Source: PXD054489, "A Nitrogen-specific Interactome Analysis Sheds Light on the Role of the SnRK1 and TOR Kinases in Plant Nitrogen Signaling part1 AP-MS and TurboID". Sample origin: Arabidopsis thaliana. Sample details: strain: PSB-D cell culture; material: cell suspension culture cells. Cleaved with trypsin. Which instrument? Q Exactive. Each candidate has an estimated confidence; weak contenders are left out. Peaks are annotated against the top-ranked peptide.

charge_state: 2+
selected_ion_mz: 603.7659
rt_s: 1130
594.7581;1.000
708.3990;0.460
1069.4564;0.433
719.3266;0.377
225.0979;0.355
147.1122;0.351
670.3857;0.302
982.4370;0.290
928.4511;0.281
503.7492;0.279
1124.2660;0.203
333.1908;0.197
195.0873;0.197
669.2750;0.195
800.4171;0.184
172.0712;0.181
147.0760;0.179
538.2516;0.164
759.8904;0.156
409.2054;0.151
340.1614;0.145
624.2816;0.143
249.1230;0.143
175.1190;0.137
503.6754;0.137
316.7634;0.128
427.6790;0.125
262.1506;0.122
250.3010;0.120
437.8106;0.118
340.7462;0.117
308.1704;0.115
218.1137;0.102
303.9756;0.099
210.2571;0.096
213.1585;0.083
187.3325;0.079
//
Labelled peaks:
| m/z | ion |
|---|---|
| 147.1122 | y1 |
| 409.2054 | y3 |
| 538.2516 | y4 |
| 982.4370 | y8 |
| 1069.4564 | y9 |
| 225.0979 | b2 |
| 669.2750 | b6 |
| 594.7581 | precursor-H2O^2 |
First choice: HSETVDEFDK
Estimated confidence: 98%
Not ruled out: n/a
PTMs: none
Formula: C51H75N13O21
Calculated monoisotopic mass: 1205.5200 Da
Explained intensity: 37%
Bond coverage: 5 of 9
Order taken from the database: E3-D6, F8-D9